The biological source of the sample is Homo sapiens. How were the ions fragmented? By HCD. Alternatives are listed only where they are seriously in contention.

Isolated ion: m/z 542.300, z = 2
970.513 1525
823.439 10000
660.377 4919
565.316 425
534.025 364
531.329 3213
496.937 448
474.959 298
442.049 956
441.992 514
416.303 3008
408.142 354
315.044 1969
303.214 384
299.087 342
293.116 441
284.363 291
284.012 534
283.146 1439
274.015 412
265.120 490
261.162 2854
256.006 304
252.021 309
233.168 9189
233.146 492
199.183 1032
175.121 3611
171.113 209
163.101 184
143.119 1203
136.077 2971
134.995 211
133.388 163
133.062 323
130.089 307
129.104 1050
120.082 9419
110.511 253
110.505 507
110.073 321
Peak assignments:
| m/z | ion |
|---|---|
| 823.439 | y(6) |
| 120.082 | imm(F) |
| 233.168 | a(2) |
| 660.377 | y(5) |
| 175.121 | y(1) |
| 531.329 | y(4) |
| 416.303 | y(3) |
| 136.077 | imm(Y) |
| 261.162 | b(2) |
| 970.513 | y(7) |
| 265.120 | int(YE-CO) |
| 293.116 | int(YE) |
| 303.214 | y(2) |
| 408.142 | int(YED) |
First choice: LFYEDIKR, 99%
Elemental formula: C51H78N12O14
Calculated monoisotopic mass: 1082.5760 Da
Bonds covered: 7 of 7
Residues whose order the peaks leave open: none